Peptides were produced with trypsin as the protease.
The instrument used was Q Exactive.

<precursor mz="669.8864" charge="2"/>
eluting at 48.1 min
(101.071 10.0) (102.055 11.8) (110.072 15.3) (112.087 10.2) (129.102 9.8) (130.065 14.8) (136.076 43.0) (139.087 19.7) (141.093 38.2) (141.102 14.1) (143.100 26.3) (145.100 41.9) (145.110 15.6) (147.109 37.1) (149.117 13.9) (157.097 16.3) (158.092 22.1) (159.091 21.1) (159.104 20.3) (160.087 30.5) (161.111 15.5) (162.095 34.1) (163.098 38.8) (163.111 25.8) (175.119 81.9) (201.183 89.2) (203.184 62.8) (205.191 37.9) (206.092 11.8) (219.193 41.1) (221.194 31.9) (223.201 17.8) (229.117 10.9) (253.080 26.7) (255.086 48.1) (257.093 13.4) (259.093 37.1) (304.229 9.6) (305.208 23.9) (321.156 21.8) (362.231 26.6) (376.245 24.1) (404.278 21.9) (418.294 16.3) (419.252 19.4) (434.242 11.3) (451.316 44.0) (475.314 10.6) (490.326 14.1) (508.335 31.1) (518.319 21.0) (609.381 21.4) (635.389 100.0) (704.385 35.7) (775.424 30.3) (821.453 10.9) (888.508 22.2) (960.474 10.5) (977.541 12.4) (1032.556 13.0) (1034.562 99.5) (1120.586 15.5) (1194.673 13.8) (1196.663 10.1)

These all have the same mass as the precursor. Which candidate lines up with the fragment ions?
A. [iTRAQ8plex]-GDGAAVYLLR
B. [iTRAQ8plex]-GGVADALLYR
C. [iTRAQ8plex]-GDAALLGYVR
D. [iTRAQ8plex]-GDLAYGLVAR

The answer is B. Matched ions (b and y): 4 for A, 10 for B, 3 for C and 3 for D.

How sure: 99%
Annotation: imm(R-NH3) at 112.087, imm(Y) at 136.076, y1-NH3 at 158.092, y1 at 175.119, y2-NH3 at 321.156, b1 at 362.231, b2 at 419.252, y3-NH3 at 434.242, a3 at 490.326, b3 at 518.319, y5 at 635.389, b5 at 704.385, b6 at 775.424, y7 at 821.453, b7 at 888.508, y9 at 977.541